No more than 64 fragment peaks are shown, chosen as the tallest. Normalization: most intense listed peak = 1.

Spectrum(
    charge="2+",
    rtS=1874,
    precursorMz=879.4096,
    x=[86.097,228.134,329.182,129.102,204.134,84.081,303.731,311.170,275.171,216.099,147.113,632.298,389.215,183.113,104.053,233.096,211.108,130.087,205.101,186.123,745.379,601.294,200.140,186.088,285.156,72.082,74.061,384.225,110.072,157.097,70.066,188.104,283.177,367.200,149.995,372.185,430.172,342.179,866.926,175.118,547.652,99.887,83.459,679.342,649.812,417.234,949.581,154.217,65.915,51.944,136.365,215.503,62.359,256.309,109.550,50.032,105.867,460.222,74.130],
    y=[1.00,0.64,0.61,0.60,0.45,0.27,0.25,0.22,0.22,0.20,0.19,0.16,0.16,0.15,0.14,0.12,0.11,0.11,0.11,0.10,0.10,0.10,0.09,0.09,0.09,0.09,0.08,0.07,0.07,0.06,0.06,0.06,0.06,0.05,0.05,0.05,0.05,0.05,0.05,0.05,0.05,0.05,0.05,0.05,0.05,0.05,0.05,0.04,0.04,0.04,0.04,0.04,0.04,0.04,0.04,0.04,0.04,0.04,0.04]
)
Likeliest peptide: INTMTEDAHLNENAGK
Certainty: 99%
PTMs: none
Formula: C71H116N22O28S
Precursor error: -0.2 ppm
Matched intensity: 75%
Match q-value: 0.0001
Organism: Fructobacillus tropaeoli
Observed mass: 1756.805 Da
Order taken from the database: I1-N2, T5-H9, N11-E12
Fragment annotation: 74.06 (T immonium), 84.08 (K-NH3 immonium), 86.10 (L/I immonium), 104.05 (M immonium), 110.07 (H immonium), 129.10 (y1-H2O), 130.09 (y1-NH3), 147.11 (y1), 186.09 (int. NA), 186.12 (y2-H2O), 188.10 (int. NT-CO), 200.14 (a2), 204.13 (y2), 205.10 (int. TM-CO), 211.11 (b2-NH3), 216.10 (int. NT), 228.13 (b2), 233.10 (int. TM), 275.17 (y3), 311.17 (b3-H2O), 329.18 (b3), 372.19 (y4-NH3), 389.22 (y4), 460.22 (b4), 632.30 (y6), 745.38 (y7)

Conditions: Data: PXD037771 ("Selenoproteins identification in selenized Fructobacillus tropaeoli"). Source organism: Fructobacillus tropaeoli. Experimental condition: strain: CRL 2034; material: cell-free extract; medium: MRSf; time: 24 h growth; extract: size-exclusion chromatography selenium peak fraction, trypsin digest. For digestion, trypsin was used. The measurements used Q Exactive HF as the mass spectrometer and HCD for fragmentation.